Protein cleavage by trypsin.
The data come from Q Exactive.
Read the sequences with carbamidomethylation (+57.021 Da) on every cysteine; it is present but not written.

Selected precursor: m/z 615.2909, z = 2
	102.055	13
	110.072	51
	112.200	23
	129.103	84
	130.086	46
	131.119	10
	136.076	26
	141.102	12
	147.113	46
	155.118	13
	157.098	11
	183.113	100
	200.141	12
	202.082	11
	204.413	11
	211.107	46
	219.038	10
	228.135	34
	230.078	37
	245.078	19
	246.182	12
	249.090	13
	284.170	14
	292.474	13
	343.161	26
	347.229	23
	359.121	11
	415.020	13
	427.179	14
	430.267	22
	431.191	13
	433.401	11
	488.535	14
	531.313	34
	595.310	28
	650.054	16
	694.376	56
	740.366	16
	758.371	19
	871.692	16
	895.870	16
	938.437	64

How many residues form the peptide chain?
10 residues.

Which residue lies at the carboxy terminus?
Lysine [K].

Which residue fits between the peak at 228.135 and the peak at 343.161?
gap=115.026; residue=aspartate (D); residue mass=115.027

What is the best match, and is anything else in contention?
LNDEYTM[+15.9949]TVK
Probability: 99%
Next best: none

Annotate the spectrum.
129.103  y1-H2O
694.376  y6-CH4SO
130.086  y1-NH3
147.113  y1
211.107  b2-NH3
228.135  b2
531.313  y5-CH4SO
595.310  y5
136.076  imm Y
343.161  b3
347.229  y3
430.267  y4-CH4SO
758.371  y6
740.366  y6-H2O
102.055  imm E
200.141  a2
246.182  y2
359.121  int(NDE)

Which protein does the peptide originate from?
Peptidase T (pepT, S5ZNZ6, Treponema pedis), residues 111 to 120.